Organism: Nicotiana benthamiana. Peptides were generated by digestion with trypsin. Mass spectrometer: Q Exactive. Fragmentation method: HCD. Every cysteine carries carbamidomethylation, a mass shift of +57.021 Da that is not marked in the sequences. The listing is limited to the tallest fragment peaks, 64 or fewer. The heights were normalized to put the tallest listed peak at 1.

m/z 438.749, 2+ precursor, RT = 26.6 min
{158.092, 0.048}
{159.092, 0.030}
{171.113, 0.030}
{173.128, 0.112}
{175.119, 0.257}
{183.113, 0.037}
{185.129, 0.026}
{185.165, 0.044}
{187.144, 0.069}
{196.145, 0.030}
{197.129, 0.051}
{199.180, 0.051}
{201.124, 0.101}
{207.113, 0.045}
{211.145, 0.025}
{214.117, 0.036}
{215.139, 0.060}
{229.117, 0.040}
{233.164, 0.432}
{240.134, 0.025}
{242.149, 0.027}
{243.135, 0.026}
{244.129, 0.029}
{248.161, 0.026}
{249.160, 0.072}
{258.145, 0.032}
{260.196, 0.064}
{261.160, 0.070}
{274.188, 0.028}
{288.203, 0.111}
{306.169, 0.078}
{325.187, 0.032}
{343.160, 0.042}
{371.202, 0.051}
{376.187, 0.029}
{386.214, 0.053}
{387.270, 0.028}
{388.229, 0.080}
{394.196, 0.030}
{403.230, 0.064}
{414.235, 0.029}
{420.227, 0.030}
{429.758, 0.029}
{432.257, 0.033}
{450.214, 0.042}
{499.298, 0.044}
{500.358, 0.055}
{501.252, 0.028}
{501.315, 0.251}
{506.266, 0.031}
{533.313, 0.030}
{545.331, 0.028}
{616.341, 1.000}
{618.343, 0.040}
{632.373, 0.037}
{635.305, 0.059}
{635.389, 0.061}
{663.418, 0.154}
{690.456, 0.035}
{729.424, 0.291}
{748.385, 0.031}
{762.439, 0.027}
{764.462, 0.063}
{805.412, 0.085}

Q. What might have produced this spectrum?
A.
#1 FLDINVR: 99%

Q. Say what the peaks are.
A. 175.119 y1 | 274.188 y2 | 388.229 y3 | 501.315 y4 | 616.341 y5 | 729.424 y6 | 261.160 b2 | 376.187 b3 | 158.092 y1-NH3 | 371.202 y3-NH3 | 233.164 a2 | 201.124 int. LD-CO | 214.117 int. NV | 229.117 int. LD | 343.160 int. DIN

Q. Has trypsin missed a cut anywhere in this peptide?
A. No missed sites.